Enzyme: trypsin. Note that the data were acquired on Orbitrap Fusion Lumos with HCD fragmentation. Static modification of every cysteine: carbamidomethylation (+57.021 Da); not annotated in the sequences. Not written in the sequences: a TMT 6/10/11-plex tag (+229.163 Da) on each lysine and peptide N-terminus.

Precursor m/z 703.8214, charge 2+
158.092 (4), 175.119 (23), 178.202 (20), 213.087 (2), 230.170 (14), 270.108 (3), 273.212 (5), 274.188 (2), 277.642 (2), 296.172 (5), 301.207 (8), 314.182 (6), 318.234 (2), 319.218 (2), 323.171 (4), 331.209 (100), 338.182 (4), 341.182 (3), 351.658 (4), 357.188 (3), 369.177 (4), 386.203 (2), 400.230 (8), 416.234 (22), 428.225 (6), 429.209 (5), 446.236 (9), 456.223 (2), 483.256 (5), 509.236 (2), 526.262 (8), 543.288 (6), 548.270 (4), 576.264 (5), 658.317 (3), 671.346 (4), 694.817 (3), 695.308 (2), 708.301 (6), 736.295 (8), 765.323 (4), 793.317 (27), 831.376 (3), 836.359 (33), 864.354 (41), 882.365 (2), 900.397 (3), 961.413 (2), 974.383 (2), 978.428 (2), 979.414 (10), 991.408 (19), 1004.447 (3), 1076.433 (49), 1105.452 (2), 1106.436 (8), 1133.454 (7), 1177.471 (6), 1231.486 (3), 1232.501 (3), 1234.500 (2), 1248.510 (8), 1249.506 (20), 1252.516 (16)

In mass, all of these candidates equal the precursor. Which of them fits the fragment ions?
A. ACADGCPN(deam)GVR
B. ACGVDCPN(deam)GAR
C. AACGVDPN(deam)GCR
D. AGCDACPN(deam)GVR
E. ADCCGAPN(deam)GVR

Candidate E, ADCCGAPN(deam)GVR. A count of matched b and y ions gives 12 for A, 4 for B, 4 for C, 12 for D and 18 for E.

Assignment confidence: 99%
Interpreted peaks: 175.119 y1, 274.188 y2, 331.209 y3, 446.236 y4, 543.288 y5, 671.346 y7, 831.376 y8, 991.408 y9, 1106.436 y10, 301.207 b1, 416.234 b2, 576.264 b3, 736.295 b4, 793.317 b5, 864.354 b6, 961.413 b7, 1076.433 b8, 1133.454 b9, 158.092 y1-NH3, 314.182 y3-NH3, 428.225 y4-H2O, 429.209 y4-NH3, 526.262 y5-NH3, 974.383 y9-NH3, 273.212 a1, 548.270 a3, 708.301 a4, 765.323 a5, 836.359 a6, 1105.452 a9, 694.817 precursor-H2O^2, 695.308 precursor-NH3^2, 213.087 internal PN(deam), 270.108 internal PN(deam)G, 369.177 internal PN(deam)GV, 230.170 whole tag